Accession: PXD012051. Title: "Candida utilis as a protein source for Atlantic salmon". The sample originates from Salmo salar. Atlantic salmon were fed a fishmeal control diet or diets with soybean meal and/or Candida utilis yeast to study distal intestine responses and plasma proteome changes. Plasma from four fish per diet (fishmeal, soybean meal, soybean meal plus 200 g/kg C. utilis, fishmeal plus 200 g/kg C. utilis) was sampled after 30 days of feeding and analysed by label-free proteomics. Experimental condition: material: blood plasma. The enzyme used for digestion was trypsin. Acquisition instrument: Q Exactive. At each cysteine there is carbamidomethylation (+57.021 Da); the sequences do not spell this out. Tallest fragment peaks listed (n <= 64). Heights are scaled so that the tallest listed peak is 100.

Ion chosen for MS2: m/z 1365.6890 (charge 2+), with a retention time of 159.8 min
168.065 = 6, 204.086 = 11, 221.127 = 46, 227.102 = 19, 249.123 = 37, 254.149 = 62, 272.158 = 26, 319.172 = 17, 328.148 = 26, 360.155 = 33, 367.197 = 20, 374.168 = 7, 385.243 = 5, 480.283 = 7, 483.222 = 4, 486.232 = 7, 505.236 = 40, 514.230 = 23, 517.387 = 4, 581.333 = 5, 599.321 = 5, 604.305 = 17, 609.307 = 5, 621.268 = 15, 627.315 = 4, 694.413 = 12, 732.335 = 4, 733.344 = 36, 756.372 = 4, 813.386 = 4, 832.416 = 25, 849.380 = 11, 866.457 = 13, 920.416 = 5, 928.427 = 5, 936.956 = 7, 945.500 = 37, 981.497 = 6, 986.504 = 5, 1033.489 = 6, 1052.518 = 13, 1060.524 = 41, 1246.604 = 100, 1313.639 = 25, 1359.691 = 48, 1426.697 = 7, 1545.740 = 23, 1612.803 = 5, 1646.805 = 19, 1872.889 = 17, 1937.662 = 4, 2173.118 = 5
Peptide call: ASIIPFDFNLDAIFNADGDLTLYGK - 0.99
Error: +1.7 ppm | Matched intensity: 27% | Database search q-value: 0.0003 | Precursor neutral mass: 2729.363 Da | Order taken from the database: A1-I3, P5-L10, D11-A12, F14-N15, G18-D19, Y23-K25
Fragment annotation: 367.20 (y3+) | 480.28 (y4+) | 581.33 (y5+) | 694.41 (y6+) | 866.46 (y8+) | 981.50 (y9+) | 1052.52 (y10+) | 1313.64 (y12+) | 1426.70 (y13+) | 1612.80 (y15+) | 272.16 (b3+) | 385.24 (b4+) | 254.15 (b3-H2O+) | 360.16 (PFD internal) | 621.27 (PFDFN internal)